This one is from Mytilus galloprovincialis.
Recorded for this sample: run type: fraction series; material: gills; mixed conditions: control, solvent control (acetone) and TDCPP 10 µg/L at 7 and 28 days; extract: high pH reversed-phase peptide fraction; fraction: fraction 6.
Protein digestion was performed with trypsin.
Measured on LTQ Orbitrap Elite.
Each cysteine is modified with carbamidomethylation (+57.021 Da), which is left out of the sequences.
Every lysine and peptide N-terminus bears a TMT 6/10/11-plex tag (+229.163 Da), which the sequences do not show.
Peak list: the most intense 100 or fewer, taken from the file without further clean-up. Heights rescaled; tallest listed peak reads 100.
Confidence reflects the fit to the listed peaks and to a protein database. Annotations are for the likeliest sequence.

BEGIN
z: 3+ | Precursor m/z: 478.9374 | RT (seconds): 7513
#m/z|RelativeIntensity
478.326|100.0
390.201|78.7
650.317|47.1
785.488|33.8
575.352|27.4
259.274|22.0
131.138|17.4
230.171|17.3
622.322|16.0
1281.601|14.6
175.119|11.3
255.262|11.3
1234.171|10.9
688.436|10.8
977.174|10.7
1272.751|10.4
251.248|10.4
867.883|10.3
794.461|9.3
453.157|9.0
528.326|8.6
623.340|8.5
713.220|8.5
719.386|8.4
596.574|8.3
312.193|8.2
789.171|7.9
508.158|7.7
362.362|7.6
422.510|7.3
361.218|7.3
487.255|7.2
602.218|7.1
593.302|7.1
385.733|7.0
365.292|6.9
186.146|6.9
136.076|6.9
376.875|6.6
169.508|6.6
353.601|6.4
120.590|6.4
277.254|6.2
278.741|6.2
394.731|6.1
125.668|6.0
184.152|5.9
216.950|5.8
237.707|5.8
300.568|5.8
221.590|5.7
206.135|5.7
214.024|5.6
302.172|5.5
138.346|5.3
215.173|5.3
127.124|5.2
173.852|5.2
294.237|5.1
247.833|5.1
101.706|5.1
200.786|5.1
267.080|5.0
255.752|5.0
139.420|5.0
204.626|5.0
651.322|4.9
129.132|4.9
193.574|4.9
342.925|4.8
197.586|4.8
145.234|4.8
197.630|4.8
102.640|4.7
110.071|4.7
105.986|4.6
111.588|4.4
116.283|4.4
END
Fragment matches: y1 at 175.12 | y3 at 361.22 | y5 at 575.35 | y6 at 688.44 | y7 at 785.49 | b1 at 390.20 | b2 at 487.26 | b3 at 650.32 | a3 at 622.32 | TIS internal at 302.17 | PLT internal at 312.19 | imm(Y) at 136.08 | tag ion at 230.17 | reporter ion at 127.12 | reporter ion at 129.13 | reporter ion at 131.14 | b3 iso1 at 651.32
Match: CPYPLTISVR
Match confidence: 99%
Other possibilities: none
Elemental formula: C62[13C]4H108N15[15N]O17S
Theoretical neutral mass: 1433.7904 Da
Mass error: +0.0 ppm
Backbone bonds with an ion: 7 of 9
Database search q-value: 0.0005
Protein match: SUEL-type lectin domain-containing protein (MGAL_10B065918, A0A8B6CG91)
Organism: Mytilus galloprovincialis
Measured neutral mass: 1433.790 Da
Order not fixed by the main ion series: T6-I7, S8-V9